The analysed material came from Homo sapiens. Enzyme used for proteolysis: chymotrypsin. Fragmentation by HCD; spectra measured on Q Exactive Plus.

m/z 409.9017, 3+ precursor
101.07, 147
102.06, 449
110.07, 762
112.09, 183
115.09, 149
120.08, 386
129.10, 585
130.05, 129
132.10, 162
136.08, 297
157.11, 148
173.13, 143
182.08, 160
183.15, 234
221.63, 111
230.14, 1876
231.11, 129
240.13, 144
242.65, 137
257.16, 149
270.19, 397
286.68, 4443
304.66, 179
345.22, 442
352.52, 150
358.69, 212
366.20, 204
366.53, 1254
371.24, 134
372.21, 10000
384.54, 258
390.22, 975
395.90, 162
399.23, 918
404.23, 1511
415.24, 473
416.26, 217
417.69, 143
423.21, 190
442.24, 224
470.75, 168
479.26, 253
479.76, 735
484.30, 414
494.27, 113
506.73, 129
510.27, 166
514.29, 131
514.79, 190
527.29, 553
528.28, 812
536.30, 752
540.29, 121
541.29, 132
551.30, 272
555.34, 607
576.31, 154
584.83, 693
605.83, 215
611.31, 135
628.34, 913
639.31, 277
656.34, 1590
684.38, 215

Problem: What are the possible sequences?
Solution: RLEQEARGRL - very strong

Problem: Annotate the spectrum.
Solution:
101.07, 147 [Imm-Q]
102.06, 449 [Imm-E]
110.07, 762 [?]
112.09, 183 [Imm-R-NH3]
115.09, 149 [?]
120.08, 386 [?]
129.10, 585 [?]
130.05, 129 [?]
132.10, 162 [y1]
136.08, 297 [?]
157.11, 148 [?]
173.13, 143 [?]
182.08, 160 [?]
183.15, 234 [?]
221.63, 111 [?]
230.14, 1876 [?]
231.11, 129 [?]
240.13, 144 [?]
242.65, 137 [y4-NH3++]
257.16, 149 [?]
270.19, 397 [b2]
286.68, 4443 [y5++]
304.66, 179 [?]
345.22, 442 [y3]
352.52, 150 [?]
358.69, 212 [?]
366.20, 204 [?]
366.53, 1254 [?]
371.24, 134 [a3]
372.21, 10000 [?]
384.54, 258 [?]
390.22, 975 [?]
395.90, 162 [?]
399.23, 918 [b3]
404.23, 1511 [prec-NH3+++]
415.24, 473 [y7++]
416.26, 217 [?]
417.69, 143 [?]
423.21, 190 [?]
442.24, 224 [b7++]
470.75, 168 [b8++]
479.26, 253 [?]
479.76, 735 [y8++]
484.30, 414 [y4-NH3]
494.27, 113 [?]
506.73, 129 [?]
510.27, 166 [b4-NH3]
514.29, 131 [?]
514.79, 190 [?]
527.29, 553 [b4]
528.28, 812 [?]
536.30, 752 [y9++]
540.29, 121 [b9-NH3++]
541.29, 132 [?]
551.30, 272 [?]
555.34, 607 [y5-NH3]
576.31, 154 [?]
584.83, 693 [?]
605.83, 215 [?]
611.31, 135 [?]
628.34, 913 [a5]
639.31, 277 [b5-NH3]
656.34, 1590 [b5]
684.38, 215 [y6-NH3]

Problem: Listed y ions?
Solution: y1, y3, y5, y7, y8 and y9.